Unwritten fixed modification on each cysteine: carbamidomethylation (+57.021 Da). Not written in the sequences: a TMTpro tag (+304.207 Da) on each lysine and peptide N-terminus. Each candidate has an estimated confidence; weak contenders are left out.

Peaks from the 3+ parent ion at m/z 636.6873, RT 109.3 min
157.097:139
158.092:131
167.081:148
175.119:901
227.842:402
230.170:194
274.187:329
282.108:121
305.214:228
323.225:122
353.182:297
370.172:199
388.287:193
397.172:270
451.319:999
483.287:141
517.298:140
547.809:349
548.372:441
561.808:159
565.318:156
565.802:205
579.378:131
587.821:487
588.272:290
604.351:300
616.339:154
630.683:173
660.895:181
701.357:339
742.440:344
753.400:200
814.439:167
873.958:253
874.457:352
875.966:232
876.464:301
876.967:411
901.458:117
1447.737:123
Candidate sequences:
* RLSSSSATLLNSPDR - fairly high
Modifications: only the fixed ones | Chemical formula: C73[13C]7H139N23[15N]2O28 | Calculated mass: 1907.0397 Da | Intensity explained: 31% | Bond coverage: 5 of 14 | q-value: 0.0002 | Protein: Ensconsin (MAP7, Q14244) | Position in protein: 198-212 | Protein's organism: Homo sapiens | Order taken from the database: L2-T8, N11-D14
Explained peaks:
- 158.09: y1-NH3
- 175.12: y1
- 305.21: whole tag
- 370.17: y3-NH3
- 547.81: b8++
- 588.27: y5
- 604.35: b9++
- 630.68: parent-H2O+++
- 660.90: b10++
- 701.36: y6
- 814.44: y7
- 1447.74: y14

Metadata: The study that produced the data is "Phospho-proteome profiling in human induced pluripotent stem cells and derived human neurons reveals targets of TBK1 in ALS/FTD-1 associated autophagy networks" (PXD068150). The sample was obtained from Homo sapiens. Recorded for this sample: method: TMTpro 18-plex, Orbitrap HCD MS2. The protease here was trypsin. Fragmentation | HCD.